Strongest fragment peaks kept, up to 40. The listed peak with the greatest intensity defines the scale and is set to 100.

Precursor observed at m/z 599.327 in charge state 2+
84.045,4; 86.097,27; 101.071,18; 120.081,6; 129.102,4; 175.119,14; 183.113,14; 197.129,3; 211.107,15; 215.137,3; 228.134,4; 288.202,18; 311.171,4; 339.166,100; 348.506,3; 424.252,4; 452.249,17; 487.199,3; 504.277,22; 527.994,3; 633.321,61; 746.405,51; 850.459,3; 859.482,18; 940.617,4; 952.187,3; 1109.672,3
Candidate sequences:
- [Gln->pyro-Glu]-QVQLLESEIR (prob. 99%)
Modified residues: cyclisation to pyroglutamate on the N-terminus
Formula: C52H88N14O18
Calculated monoisotopic mass: 1196.6401 Da
Cleavages seen: 7 of 9
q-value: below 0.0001
Peaks accounted for: y1 at 175.119, y2 at 288.202, y4 at 504.277, y5 at 633.321, y6 at 746.405, y7 at 859.482, b2 at 211.107, b3 at 339.166, b4 at 452.249, a1 at 84.045, a2 at 183.113, a3 at 311.171, a4 at 424.252, internal VQ at 228.134, immonium L/I at 86.097, immonium Q at 101.071

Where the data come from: The origin of the sample is Verticillium dahliae JR2. The sample: strain: JR2; material: mycelium; medium: potato dextrose medium; time: 72 h growth; extract: GFP-Trap affinity pull-down. The digestion used trypsin. The measurements were made on Q Exactive HF. Note that fragments of known charge are reported as if singly charged.